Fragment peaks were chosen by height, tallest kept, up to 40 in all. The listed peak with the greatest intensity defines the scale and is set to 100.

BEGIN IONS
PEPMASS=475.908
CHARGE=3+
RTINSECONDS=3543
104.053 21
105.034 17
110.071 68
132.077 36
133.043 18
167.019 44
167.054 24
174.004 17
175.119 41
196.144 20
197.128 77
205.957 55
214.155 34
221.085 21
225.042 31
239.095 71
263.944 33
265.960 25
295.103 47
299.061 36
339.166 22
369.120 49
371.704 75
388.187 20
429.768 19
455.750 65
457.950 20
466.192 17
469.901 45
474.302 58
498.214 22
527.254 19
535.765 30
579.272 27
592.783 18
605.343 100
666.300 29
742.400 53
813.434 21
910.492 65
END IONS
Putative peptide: QLNC[Carbamidomethyl]PAHMTVVR, very strong, 99%
Modifications: carbamidomethylation on C4 | Formula: C59H100N20O17S2 | Monoisotopic mass: 1424.7017 Da | Share of listed intensity explained: 53% | Cleavages seen: 8 of 11 | Protein: protein-synthesizing GTPase (Tc00.1047053503819.30, Q4CPV7) | Protein's organism: Trypanosoma cruzi | Measured neutral mass: 1424.702 Da | Order not fixed by the main ion series: Q1-L2, T9-V11
Assignments: 175.119 y1+, 474.302 y4+, 605.343 y5+, 742.400 y6+, 371.704 y6++, 813.434 y7+, 910.492 y8+, 455.750 y8++, 535.765 y9++, 592.783 y10++, 527.254 y9-NH3++, 339.166 b3-NH3+, 498.214 b4-H2O+, 666.300 b6-H2O+, 214.155 a2+, 469.901 prec-H2O+++, 104.053 imm M, 110.071 imm H, 133.043 imm C(cam)

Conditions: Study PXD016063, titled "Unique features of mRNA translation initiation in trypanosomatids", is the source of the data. Species listed for the study: Leishmania tarentolae and Trypanosoma cruzi strain CL Brener. Protein digestion was performed with trypsin. What were the spectra measured on? Q Exactive.